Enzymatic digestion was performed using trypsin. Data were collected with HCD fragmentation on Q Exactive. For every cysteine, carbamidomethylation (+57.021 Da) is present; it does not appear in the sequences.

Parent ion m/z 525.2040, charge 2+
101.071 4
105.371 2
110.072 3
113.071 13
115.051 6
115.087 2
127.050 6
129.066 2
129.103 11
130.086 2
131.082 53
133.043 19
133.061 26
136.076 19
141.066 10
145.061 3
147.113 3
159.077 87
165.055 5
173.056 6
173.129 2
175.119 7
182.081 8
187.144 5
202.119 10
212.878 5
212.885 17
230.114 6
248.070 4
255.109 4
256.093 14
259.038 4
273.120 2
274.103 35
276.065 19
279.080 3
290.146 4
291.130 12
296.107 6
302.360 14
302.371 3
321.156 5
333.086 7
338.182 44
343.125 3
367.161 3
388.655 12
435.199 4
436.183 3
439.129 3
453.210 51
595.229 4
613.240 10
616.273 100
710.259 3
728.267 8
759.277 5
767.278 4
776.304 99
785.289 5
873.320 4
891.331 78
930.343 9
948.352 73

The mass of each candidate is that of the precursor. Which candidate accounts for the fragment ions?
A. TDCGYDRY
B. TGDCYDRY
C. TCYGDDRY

Choice B, TGDCYDRY.

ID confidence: almost certain, 99%
What each peak is: 131.082 (a2) | 133.043 (Imm-C(cam)) | 136.076 (Imm-Y) | 141.066 (b2-H2O) | 145.061 (int. GD-CO) | 159.077 (b2) | 173.056 (int. GD) | 182.081 (y1) | 248.070 (int. DC-CO) | 256.093 (b3-H2O) | 274.103 (b3) | 276.065 (int. DC) | 321.156 (y2-NH3) | 333.086 (int. GDC) | 338.182 (y2) | 388.655 (y5^2+) | 435.199 (y3-H2O) | 436.183 (y3-NH3) | 439.129 (int. DCY) | 453.210 (y3) | 595.229 (int. CYDR) | 616.273 (y4) | 759.277 (y5-NH3) | 776.304 (y5) | 873.320 (y6-H2O) | 891.331 (y6) | 930.343 (y7-H2O) | 948.352 (y7)